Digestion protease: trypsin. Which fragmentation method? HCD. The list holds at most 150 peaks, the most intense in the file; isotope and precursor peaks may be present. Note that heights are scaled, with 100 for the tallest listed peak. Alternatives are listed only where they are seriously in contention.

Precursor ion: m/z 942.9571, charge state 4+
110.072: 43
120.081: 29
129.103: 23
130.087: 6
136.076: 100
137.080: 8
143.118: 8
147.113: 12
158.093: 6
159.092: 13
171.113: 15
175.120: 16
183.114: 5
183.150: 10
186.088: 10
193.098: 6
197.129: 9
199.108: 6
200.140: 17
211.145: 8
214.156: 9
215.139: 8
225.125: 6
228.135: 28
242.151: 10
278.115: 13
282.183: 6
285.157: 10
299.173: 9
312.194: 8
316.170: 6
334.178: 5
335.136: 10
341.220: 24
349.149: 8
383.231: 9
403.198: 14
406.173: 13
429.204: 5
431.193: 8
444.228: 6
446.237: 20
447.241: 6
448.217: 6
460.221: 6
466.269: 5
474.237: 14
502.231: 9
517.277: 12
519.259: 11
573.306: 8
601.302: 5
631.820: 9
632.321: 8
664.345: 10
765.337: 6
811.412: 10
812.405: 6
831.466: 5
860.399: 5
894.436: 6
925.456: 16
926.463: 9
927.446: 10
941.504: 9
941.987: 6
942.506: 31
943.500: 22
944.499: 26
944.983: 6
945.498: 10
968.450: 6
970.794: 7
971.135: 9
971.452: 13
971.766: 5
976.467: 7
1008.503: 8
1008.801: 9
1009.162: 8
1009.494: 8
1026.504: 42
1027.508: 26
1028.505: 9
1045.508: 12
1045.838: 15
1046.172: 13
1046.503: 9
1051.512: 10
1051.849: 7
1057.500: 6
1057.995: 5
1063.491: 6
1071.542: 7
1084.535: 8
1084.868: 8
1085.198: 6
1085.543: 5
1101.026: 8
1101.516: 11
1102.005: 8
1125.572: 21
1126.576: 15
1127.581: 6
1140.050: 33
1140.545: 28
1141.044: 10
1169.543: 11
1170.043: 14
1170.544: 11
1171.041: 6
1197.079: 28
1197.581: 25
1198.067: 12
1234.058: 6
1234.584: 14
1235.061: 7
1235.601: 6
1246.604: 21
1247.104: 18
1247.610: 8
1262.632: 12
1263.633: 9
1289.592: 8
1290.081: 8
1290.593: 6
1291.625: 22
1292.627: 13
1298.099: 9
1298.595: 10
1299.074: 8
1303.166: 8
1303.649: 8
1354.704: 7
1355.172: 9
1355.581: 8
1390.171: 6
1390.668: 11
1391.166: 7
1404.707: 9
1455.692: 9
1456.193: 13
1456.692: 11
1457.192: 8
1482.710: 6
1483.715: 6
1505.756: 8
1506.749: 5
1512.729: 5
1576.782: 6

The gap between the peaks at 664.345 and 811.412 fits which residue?
The observed gap, 147.067, agrees with the residue mass of phenylalanine (F), 147.068.

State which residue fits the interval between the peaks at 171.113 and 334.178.
The observed gap, 163.065, agrees with the residue mass of tyrosine (Y), 163.063.

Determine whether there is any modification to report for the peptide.
None.

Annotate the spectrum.
175.120 = y1, 446.237 = y4, 517.277 = y5, 664.345 = y6, 811.412 = y7, 925.456 = y8, 1026.504 = y9, 1125.572 = y10, 1262.632 = y11, 631.820 = y11(2+), 1482.710 = y13, 894.436 = y16(2+), 1057.500 = y18(2+), 1101.026 = y19(2+), 1169.543 = y20(2+), 1234.058 = y21(2+), 1298.099 = y22(2+), 1390.171 = y24(2+), 1455.692 = y25(2+), 970.794 = y25(3+), 171.113 = b2, 334.178 = b3, 448.217 = b4, 519.259 = b5, 158.093 = y1-NH3, 1008.503 = y9-H2O, 1289.592 = y22-NH3(2+), 316.170 = b3-H2O, 431.193 = b4-NH3, 502.231 = b5-NH3, 601.302 = b6-NH3, 143.118 = a2, 186.088 = int. NA, 200.140 = int. VQ-CO, 214.156 = int. QI-CO, 228.135 = int. VQ, 242.151 = int. QI, 278.115 = int. YN, 285.157 = int. NAV, 299.173 = int. AVQ, 335.136 = int. GYN, 341.220 = int. VQI, 349.149 = int. YNA, 403.198 = int. FAPS, 406.173 = int. GYNA, 444.228 = int. QIMA, 110.072 = immonium H, 120.081 = immonium F, 136.076 = immonium Y, 137.080 = immonium Y+i, 447.241 = y4+i, 632.321 = y11(2+)+i, 926.463 = y8+i, 971.135 = y25(3+)+i, 1027.508 = y9+i, 1028.505 = y9+2i, 1057.995 = y18(2+)+i, 1126.576 = y10+i, 1127.581 = y10+2i, 1170.043 = y20(2+)+i, 1170.544 = y20(2+)+2i, 1171.041 = y20(2+)+3i, 1263.633 = y11+i, 1298.595 = y22(2+)+i, 1390.668 = y24(2+)+i, 1391.166 = y24(2+)+2i, 1456.193 = y25(2+)+i, 1456.692 = y25(2+)+2i, 1457.192 = y25(2+)+3i, 1483.715 = y13+i

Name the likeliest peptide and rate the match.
{"LGYNAVQIMAIQEHSYYASFGYHVTNFFAPSSR": 0.99}

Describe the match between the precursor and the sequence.
Compared with the calculated m/z (942.9531), the error amounts to +4.3 ppm.

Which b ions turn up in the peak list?
b2, b3, b4 and b5.

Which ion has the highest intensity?
m/z 136.076 corresponds to immonium Y, i.e. the immonium ion of tyrosine.